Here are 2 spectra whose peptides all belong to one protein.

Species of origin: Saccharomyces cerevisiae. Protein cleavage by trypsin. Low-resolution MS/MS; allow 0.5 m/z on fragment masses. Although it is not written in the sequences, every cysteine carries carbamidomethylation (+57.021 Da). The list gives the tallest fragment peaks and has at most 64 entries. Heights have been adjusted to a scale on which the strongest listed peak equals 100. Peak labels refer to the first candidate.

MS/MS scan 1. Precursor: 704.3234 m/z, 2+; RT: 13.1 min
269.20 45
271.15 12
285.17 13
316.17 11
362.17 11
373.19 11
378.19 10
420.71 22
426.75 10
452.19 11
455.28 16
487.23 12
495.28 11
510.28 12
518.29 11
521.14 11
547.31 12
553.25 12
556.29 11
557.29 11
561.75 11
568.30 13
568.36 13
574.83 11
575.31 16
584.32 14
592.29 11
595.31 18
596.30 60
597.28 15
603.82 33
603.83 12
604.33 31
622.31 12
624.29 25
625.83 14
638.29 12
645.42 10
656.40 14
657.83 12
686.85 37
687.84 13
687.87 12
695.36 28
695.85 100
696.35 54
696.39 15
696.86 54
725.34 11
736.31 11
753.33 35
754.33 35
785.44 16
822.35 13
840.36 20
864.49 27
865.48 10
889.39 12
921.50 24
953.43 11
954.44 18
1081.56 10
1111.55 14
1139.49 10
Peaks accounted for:
- 269.20: y2
- 455.28: y3
- 568.30: y4
- 921.50: y7
- 518.29: y8^2
- 603.82: y10^2
- 316.17: b3
- 373.19: b4
- 487.23: b5
- 624.29: b6
- 753.33: b7
- 840.36: b8
- 953.43: b9
- 1139.49: b10
- 736.31: b7-NH3
- 822.35: b8-H2O
- 725.34: a7
- 1111.55: a10
- 695.36: prec-H2O^2
Suggested sequence: SNNGNHESLWIH
Match confidence: high, 99%

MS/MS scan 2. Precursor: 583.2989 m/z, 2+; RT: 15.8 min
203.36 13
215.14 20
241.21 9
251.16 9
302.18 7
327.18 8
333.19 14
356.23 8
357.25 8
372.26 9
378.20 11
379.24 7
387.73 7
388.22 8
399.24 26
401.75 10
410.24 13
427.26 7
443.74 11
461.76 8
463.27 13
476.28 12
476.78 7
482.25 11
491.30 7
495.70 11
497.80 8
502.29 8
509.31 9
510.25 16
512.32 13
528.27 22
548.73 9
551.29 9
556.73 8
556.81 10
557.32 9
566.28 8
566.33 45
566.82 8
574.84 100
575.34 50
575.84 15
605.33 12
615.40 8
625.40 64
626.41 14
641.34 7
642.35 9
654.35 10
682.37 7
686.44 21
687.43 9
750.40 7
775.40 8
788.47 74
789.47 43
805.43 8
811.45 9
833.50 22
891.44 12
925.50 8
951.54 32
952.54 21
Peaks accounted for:
- 399.24: y3
- 512.32: y4
- 625.40: y5
- 788.47: y6
- 951.54: y7
- 476.28: y7^2
- 215.14: b2
- 378.20: b3
- 654.35: b5
- 750.40: b6-NH3
- 626.41: y5 isotope
- 789.47: y6 isotope
- 952.54: y7 isotope
Suggested sequence: DVYYLLHDK
Match confidence: high, 99%

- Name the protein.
  Ribonuclease T2-like (RNY1, Q02933).

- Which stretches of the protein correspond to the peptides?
  DVYYLLHDK (110-118), SNNGNHESLWIH (144-155).

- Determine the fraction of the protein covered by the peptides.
  5% (21 of 434 residues).